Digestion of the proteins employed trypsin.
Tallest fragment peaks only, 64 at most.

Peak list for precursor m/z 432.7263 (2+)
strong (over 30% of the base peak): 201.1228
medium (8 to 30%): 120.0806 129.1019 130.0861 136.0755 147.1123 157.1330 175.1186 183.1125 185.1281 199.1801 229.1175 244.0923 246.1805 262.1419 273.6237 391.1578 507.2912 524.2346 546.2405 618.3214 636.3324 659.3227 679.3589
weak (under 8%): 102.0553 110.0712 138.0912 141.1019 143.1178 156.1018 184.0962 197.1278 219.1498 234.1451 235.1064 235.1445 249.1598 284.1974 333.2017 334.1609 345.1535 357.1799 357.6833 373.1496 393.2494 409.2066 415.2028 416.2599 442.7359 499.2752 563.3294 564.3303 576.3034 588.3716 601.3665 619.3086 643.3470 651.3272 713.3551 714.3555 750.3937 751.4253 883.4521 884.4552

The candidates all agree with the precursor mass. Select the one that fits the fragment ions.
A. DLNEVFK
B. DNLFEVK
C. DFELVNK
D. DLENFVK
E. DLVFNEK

(D)

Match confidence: very high
Fragment ions: y1 (147.1123); y2 (246.1805); y3 (393.2494); y4 (507.2912); y5 (636.3324); b2 (229.1175); y1-18 (129.1019); y1-17 (130.0861); y5-18 (618.3214); y5-17 (619.3086); a2 (201.1228); int. EN (244.0923); int. LEN (357.1799); int. ENF-18 (373.1496); int. ENF (391.1578); imm(E) (102.0553); imm(F) (120.0806)